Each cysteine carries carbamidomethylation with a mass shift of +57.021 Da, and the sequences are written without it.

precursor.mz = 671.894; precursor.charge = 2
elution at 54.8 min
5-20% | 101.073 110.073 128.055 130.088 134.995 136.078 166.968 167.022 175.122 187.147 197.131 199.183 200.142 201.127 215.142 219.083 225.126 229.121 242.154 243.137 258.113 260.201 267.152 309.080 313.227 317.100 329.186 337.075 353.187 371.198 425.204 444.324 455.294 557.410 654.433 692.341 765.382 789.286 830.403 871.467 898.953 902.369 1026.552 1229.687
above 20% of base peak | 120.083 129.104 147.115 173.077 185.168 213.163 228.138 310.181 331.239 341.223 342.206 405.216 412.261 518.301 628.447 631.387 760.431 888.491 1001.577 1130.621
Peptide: IVELQEIITER - 99%
Modifications: none
Theoretical neutral mass: 1341.7504 Da
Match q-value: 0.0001
Ion assignments: immonium Q at 101.073, y1 at 175.122, a2 at 185.168, b2 at 213.163, b3 at 342.206, internal ELQ-H2O at 353.187, internal ELQ at 371.198, y3 at 405.216, b4 at 455.294, y4 at 518.301, y5 at 631.387, y6 at 760.431, y7-NH3 at 871.467, y7 at 888.491, y8 at 1001.577, y9 at 1130.621, y10 at 1229.687

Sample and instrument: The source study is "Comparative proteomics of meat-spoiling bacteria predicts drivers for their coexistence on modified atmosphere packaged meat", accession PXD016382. Experimental condition: material: bacterial cells; medium: meat simulation medium; time: exponential growth phase. Protease used: trypsin. The instrument in this experiment was Q Exactive HF-X; ions were fragmented by HCD.